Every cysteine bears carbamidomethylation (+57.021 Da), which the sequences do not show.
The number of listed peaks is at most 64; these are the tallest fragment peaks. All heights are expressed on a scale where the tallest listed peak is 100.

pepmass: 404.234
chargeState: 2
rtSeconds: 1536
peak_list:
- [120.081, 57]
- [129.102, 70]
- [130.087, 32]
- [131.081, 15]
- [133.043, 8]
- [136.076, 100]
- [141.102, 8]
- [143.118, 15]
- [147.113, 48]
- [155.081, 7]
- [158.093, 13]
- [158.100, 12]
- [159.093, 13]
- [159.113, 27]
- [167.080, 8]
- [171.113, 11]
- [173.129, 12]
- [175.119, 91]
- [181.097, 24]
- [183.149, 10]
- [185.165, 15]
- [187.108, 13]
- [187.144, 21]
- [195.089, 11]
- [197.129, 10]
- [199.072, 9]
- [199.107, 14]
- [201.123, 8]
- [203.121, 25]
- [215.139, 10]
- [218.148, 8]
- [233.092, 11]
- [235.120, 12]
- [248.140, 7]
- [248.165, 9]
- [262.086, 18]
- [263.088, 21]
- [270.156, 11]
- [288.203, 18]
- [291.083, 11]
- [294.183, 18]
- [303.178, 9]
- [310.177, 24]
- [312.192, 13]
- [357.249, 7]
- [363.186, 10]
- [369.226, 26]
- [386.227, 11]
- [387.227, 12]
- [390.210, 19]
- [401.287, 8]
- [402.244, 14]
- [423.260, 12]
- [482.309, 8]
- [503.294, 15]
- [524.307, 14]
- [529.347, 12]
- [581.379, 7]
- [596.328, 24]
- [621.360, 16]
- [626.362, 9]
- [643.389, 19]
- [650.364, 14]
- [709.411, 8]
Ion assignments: 129.102 y1-18 | 130.087 y1-17 | 136.076 Y immonium | 147.113 y1 | 159.113 a2 | 187.108 b2 | 294.183 internal PTL-18 | 310.177 y2 | 312.192 internal PTL | 423.260 y3 | 524.307 y4 | 621.360 y5
Match: VSPTLYK
Chance of being right: 0.99
Mods: none
Elemental formula: C38H62N8O11
Monoisotopic mass: 806.4538 Da
Intensity explained: 33%
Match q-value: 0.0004
Source protein: Cullin-4A (Cul4a, Q3TCH7)
Species: Mus musculus
Measured neutral mass: 806.453 Da

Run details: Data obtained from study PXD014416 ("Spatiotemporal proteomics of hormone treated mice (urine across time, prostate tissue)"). Source species: Mus musculus. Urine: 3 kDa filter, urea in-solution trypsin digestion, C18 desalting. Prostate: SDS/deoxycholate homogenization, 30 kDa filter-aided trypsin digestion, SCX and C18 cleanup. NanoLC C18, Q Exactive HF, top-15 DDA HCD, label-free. Sample conditions: material: prostate; treatment: untreated; time: 8 weeks. The proteins had been digested by trypsin. Tandem mass spectra were obtained by HCD.